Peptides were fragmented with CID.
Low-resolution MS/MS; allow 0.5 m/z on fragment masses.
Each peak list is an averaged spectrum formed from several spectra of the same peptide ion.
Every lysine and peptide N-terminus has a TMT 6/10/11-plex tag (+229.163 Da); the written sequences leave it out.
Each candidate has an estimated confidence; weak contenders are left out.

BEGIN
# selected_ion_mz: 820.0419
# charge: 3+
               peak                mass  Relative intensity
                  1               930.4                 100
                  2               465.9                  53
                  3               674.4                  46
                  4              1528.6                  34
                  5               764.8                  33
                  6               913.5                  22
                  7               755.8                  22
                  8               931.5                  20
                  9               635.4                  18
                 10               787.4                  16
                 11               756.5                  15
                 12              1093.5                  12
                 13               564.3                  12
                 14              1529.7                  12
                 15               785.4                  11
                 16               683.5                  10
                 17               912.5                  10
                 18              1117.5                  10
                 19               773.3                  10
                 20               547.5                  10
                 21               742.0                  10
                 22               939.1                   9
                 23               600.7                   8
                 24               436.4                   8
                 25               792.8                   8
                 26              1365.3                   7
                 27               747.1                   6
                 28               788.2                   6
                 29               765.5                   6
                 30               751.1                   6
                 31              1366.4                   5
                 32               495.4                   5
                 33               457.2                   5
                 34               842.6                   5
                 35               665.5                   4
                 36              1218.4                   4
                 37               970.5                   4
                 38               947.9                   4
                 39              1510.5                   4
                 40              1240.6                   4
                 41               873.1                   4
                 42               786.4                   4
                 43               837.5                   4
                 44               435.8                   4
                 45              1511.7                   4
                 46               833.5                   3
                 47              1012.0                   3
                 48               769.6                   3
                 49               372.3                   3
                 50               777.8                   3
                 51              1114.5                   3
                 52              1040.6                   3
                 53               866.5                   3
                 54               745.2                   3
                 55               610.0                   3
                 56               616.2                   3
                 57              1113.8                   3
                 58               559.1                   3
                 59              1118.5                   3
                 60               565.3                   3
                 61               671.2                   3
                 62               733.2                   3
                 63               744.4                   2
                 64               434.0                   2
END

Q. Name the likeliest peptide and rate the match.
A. AANNNAGAGM[Oxidation]TM[Oxidation]YPPTAQGM[Oxidation]GR (near certain, 99%)

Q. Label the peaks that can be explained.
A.
m/z 372.3: b2
m/z 465.9: y9^2
m/z 547.5: y10^2
m/z 564.3: y5
m/z 565.3: y5 13C
m/z 600.7: b11-H2O^2
m/z 610.0: b11^2
m/z 635.4: y6
m/z 671.2: y12^2
m/z 674.4: b12-H2O^2
m/z 683.5: b12^2
m/z 755.8: b13-H2O^2
m/z 764.8: b13^2
m/z 773.3: y14^2
m/z 785.4: b6
m/z 786.4: b6 13C
m/z 833.5: y8
m/z 837.5: y16^2
m/z 842.6: b7
m/z 873.1: y17^2
m/z 912.5: b16^2 or y9-H2O
m/z 913.5: b8
m/z 930.4: y9
m/z 931.5: y9 13C
m/z 939.1: b17-H2O^2
m/z 947.9: b17^2
m/z 970.5: b9
m/z 1012.0: b18^2
m/z 1040.6: b19^2
m/z 1093.5: y10
m/z 1117.5: b10
m/z 1118.5: b10 13C
m/z 1240.6: y11
m/z 1528.6: b13
m/z 1529.7: b13 13C

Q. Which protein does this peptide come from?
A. Cell number regulator 7 (CNR7, D9HP23), residues 159 to 180.

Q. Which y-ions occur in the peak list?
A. y5, y6, y8, y9, y10, y11, y12, y14, y16 and y17.

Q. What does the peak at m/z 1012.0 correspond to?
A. The ion observed at m/z 1012.0 is b18^2. It represents the first 18 residues (AANNNAGAGMTMYPPTAQ), charge 2+.

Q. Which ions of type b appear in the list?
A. b2, b6, b7, b8, b9, b10, b11, b12, b13, b17, b18 and b19.